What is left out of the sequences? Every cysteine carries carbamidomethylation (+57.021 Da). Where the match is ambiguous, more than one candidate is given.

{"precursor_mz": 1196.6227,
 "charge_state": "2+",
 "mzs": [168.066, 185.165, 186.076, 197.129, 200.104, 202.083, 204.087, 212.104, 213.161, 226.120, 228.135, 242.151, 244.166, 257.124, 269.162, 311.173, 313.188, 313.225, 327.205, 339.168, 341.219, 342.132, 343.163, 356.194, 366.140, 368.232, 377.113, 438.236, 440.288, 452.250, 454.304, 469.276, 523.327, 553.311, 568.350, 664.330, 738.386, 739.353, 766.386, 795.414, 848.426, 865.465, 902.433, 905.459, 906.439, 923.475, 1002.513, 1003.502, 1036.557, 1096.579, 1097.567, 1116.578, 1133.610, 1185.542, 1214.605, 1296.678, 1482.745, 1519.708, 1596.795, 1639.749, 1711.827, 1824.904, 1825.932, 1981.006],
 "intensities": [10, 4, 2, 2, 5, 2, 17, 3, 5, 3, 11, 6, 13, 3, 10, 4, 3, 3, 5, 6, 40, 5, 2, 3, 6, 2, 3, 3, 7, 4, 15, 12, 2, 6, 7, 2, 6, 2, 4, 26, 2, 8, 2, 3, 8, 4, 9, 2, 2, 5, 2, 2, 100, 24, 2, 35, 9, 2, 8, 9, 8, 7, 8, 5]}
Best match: VLQAGVLDNWYPLQGGQGQVHL - near certain
Monoisotopic mass: 2391.2335 Da; Mass error: -1.1 ppm; Matched intensity: 65%; From protein: Extended synaptotagmin-1 (Esyt1, Q3U7R1); Position in protein: 413-434; Observed mass: 2391.231 Da; Peptide ends: one end was not made by the enzyme
Assigned peaks:
m/z 185.165: a2
m/z 200.104: int(QA)
m/z 213.161: b2
m/z 228.135: int(QV)
m/z 242.151: int(LQ)
m/z 257.124: int(QAG)
m/z 269.162: y2
m/z 313.188: int(LQA)
m/z 313.225: a3
m/z 341.219: b3
m/z 343.163: int(LDN)
m/z 356.194: int(QAGV)
m/z 368.232: y3
m/z 452.250: b5-NH3
m/z 469.276: b5
m/z 553.311: y5
m/z 568.350: b6
m/z 738.386: y7
m/z 795.414: y8
m/z 906.439: y9-NH3
m/z 923.475: y9
m/z 1036.557: y10
m/z 1096.579: b10
m/z 1116.578: y11-NH3
m/z 1133.610: y11
m/z 1296.678: y12
m/z 1482.745: y13
m/z 1596.795: y14
m/z 1711.827: y15
m/z 1824.904: y16
m/z 1981.006: y18

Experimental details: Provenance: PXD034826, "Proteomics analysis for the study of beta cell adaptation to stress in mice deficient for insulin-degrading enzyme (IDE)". In terms of species, the sample is from Mus musculus. Recorded for this sample: strain: NOD; material: pancreatic islets. Peptides were generated by digestion with trypsin. The data come from timsTOF. Where isotope peaks gave a fragment's charge, it was converted to its singly charged m/z.